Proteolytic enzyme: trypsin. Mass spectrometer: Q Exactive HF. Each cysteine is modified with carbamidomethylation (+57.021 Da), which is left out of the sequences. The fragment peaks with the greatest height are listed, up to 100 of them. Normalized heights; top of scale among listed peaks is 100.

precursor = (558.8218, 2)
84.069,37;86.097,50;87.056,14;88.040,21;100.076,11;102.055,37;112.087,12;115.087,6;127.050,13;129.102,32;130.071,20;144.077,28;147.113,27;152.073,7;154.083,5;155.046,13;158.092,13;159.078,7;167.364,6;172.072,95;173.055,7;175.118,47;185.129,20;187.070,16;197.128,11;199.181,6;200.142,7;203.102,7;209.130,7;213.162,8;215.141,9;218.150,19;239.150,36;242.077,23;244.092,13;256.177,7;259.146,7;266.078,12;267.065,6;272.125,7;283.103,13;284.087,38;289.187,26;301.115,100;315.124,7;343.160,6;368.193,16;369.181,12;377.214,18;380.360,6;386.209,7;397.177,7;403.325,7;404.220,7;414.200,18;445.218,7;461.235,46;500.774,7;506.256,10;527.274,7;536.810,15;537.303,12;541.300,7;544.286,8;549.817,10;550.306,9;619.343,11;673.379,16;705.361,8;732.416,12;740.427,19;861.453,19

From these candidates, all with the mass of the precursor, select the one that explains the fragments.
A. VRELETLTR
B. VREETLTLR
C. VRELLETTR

VRELLETTR, listed as C.

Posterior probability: 99%
Peaks accounted for:
86.097	imm L/I
175.118	y1
102.055	imm E
239.150	b2-17
740.427	b6
861.453	y7
377.214	y3
368.193	b3-17
158.092	y1-17
112.087	imm R-17
732.416	y6
619.343	y5
506.256	y4
549.817	parent-18(2+)
550.306	parent-17(2+)
256.177	b2
500.774	y8-17(2+)